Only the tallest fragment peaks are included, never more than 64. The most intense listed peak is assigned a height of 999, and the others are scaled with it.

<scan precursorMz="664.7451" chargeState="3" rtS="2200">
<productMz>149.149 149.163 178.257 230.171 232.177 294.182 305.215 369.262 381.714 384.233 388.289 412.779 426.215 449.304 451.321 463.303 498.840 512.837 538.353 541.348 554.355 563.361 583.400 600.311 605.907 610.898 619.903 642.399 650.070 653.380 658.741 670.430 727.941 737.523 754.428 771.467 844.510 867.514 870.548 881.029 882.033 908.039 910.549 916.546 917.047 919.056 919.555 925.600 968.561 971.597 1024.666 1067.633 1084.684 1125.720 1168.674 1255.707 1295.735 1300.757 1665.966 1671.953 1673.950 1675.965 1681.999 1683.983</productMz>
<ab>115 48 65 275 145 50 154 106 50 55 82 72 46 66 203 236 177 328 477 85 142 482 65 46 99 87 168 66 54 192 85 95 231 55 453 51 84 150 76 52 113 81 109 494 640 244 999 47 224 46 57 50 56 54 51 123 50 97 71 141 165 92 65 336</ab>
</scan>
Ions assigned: 451.321 (y1 +K[+304.2071]); 538.353 (y2 +S); 653.380 (y3 +D); 754.428 (y4 +T); 867.514 (y5 +I); 968.561 (y6 +T); 1067.633 (y7 +V); 1168.674 (y8 +T); 1255.707 (y9 +S); 737.523 (b1 +[+304.2071]-K[+304.2071]); 369.262 (b1++); 412.779 (b2++ +S); 925.600 (b3 +T); 463.303 (b3++); 1024.666 (b4 +V); 512.837 (b4++); 1125.720 (b5 +T); 563.361 (b5++); 619.903 (b6++ +I); 670.430 (b7++ +T); 727.941 (b8++ +D); 554.355 (b5-H2O++); 610.898 (b6-H2O++); 658.741 (precursor-H2O+++); 305.215 (tag ion)
Interpretation: [+304.2071]-K[+304.2071]STVTITDSK[+304.2071] (99%)
Modifications: a TMTpro tag on the N-terminus, a TMTpro tag on K1 and a TMTpro tag on K10 | Elemental formula: C69[13C]21H157N15[15N]6O27 | Monoisotopic mass: 1991.2084 Da | Mass error: +2.5 ppm | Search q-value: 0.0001 | Protein match: Titin (Ttn, A2ASS6) | Protein positions: 15534-15543 | Organism: Mus musculus | Precursor neutral mass: 1991.213 Da

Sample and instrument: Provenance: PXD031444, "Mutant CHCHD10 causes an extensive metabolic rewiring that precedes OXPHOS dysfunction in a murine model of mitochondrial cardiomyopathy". Sample: Mus musculus. Sample details: material: heart. The peptides come from proteins digested with trypsin. Instrument: Orbitrap Fusion Lumos; fragmentation: HCD.